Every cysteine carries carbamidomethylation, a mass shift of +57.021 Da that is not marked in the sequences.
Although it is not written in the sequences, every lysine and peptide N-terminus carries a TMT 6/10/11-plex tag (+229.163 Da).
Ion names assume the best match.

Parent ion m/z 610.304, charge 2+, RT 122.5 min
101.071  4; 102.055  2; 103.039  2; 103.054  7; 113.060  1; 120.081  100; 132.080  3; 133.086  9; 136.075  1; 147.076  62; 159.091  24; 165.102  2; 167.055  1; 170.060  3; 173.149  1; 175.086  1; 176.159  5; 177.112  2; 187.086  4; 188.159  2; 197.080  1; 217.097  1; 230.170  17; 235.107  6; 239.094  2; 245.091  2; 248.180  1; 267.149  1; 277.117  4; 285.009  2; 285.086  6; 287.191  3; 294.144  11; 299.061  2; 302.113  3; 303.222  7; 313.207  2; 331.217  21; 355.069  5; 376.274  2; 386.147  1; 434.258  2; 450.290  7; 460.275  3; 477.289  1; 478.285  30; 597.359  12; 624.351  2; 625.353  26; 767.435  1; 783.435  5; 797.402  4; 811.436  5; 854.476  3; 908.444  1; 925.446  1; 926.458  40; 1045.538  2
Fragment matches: 147.076 is y1+, 294.144 is y2+, 331.217 is b1+, 478.285 is b2+, 625.353 is b3+, 811.436 is b4+, 926.458 is b5+, 277.117 is y2-NH3+, 460.275 is b2-H2O+, 908.444 is b5-H2O+, 303.222 is a1+, 450.290 is a2+, 597.359 is a3+, 783.435 is a4+, 302.113 is int. WD, 101.071 is Q immonium, 120.081 is F immonium, 159.091 is W immonium, 230.170 is cleaved tag
Match: TFFWDFQ
Match confidence: 0.98
PTMs: only the fixed ones; Monoisotopic mass: 1218.5913 Da; Intensity explained: 79%; Backbone bonds with an ion: 6 of 6; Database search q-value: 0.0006; Protein: Prolactin-inducible protein homolog (PIP, F6V6R7); Location: 97-103; Species: Equus caballus; Measured neutral mass: 1218.593 Da; Cleavage: one end was not made by the enzyme; Order not shown by the fragments: none

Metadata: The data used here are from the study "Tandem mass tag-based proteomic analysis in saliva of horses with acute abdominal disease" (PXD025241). Species of origin: Equus caballus. Saliva collected by Salivette; acetone precipitation, DTT reduction, iodoacetamide alkylation, trypsin digestion, TMT 6-plex labelling with pooled internal standard; nano-LC (UltiMate 3000 RSLCnano) with Q Exactive Plus MS/MS. Recorded for this sample: material: saliva; mixed conditions: acute abdominal disease and healthy horses with pooled internal standard. The digesting enzyme was trypsin. Spectrometer: Q Exactive Plus.